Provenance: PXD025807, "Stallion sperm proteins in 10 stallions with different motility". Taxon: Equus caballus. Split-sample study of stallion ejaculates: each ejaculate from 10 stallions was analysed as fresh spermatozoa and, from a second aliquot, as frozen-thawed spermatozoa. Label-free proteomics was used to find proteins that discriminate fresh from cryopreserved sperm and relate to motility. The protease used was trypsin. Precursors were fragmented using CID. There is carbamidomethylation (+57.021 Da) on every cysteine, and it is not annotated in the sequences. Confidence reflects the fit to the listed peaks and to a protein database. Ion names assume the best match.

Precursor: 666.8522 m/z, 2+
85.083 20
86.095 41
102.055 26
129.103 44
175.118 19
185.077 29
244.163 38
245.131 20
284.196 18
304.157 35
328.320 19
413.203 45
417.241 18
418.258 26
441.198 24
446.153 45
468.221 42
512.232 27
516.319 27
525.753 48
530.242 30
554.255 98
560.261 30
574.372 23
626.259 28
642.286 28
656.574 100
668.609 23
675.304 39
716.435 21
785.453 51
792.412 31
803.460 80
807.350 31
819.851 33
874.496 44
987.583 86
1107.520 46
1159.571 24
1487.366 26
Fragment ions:
mz,ion
175.118,y1
304.157,y2
417.241,y3
516.319,y4
716.435,y6
803.460,y7
874.496,y8
987.583,y9
530.242,b5
785.453,y7-H2O
441.198,b4-H2O
512.232,b5-H2O
102.055,a1
86.095,Imm-L/I
Best hit: ESEIASSLVLER
Estimated confidence: 0.99
PTMs: none | Precursor error: -2.6 ppm | Backbone bonds with an ion: 8 of 11 | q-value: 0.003 | Protein match: Single-stranded DNA-binding protein, mitochondrial (SSBP1, A0A9L0T9B7) | Measured neutral mass: 1331.690 Da | Specificity: one end was not made by the enzyme | Order not shown by the fragments: E1-E3, S7-L8